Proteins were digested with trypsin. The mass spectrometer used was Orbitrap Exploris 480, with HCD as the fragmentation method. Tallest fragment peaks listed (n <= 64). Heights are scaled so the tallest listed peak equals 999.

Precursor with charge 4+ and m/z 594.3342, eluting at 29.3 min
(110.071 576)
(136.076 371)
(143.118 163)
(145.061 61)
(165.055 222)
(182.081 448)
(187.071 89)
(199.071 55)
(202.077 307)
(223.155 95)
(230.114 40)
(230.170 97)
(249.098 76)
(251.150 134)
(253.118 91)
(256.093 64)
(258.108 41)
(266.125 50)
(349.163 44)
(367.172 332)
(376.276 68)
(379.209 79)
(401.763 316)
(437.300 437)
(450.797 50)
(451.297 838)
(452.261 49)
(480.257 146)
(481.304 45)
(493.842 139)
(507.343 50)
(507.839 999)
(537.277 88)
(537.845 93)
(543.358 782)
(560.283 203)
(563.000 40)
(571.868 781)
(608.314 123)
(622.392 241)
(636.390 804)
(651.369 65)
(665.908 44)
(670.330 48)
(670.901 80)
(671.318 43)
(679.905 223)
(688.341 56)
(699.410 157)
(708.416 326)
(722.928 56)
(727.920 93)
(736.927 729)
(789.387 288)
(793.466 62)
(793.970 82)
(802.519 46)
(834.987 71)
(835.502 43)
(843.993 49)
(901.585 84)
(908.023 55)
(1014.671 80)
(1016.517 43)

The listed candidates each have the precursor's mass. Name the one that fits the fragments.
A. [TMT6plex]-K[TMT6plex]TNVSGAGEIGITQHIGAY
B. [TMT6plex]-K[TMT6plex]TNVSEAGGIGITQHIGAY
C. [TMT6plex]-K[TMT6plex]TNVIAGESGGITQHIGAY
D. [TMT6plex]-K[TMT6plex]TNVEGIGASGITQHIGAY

(C)

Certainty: 0.99
Peak labels: y1 at 182.081, y2 at 253.118, y5 at 560.283, y6 at 688.341, y7 at 789.387, y10 at 1016.517, b3 at 802.519, b3 2+ at 401.763, b4 at 901.585, b4 2+ at 451.297, b5 at 1014.671, b5 2+ at 507.839, b6 2+ at 543.358, b7 2+ at 571.868, b8 2+ at 636.390, b9 2+ at 679.905, b10 2+ at 708.416, b11 2+ at 736.927, b12 2+ at 793.466, b13 2+ at 843.993, b14 2+ at 908.023, b15 3+ at 651.369, y6-NH3 at 671.318, b9-H2O 2+ at 670.901, b10-H2O 2+ at 699.410, b11-H2O 2+ at 727.920, b13-H2O 2+ at 834.987, SG internal at 145.061, GE internal at 187.071, HI-CO internal at 223.155, TQ internal at 230.114, HI internal at 251.150, AGE internal at 258.108, QH internal at 266.125, TQH-H2O internal at 349.163, TQH internal at 367.172, QHI internal at 379.209, ITQH internal at 480.257, immonium H at 110.071, immonium Y at 136.076, intact tag at 230.170, b12 2+ iso1 at 793.970